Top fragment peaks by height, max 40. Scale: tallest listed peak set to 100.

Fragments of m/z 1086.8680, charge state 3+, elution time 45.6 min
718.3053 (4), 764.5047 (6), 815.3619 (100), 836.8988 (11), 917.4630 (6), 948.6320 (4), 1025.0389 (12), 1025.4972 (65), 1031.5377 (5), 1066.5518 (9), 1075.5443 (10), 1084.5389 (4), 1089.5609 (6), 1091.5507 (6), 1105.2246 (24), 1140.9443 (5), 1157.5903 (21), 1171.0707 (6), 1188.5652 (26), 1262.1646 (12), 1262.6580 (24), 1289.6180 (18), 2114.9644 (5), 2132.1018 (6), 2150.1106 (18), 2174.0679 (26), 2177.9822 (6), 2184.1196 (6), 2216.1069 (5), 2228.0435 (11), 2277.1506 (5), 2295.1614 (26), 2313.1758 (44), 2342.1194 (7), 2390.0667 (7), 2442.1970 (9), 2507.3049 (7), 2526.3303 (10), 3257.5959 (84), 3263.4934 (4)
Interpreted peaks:
1031.5377,y9
2114.9644,b19
2228.0435,b20 +L
1171.0707,b21²⁺ +I
2442.1970,b22 +T
Potential peptides:
1. LREGVEMIM(ox)PGDNAELDVELITPIAMEEK: 35%
2. LREGVEM(ox)IMPGDNAELDVELITPIAMEEK: 25%
3. another sequence or form: 40%
Neutral mass: 3257.582 Da

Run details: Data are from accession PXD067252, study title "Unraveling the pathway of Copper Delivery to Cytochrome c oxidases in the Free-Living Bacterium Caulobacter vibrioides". Sample source (organism): Caulobacter vibrioides NA1000. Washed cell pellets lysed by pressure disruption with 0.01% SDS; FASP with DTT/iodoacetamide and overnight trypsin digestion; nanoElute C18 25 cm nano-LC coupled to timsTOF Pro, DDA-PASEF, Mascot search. Experimental condition: strain: NA1000; material: whole cells. Enzymatic digestion was performed using trypsin. Acquired on timsTOF Pro.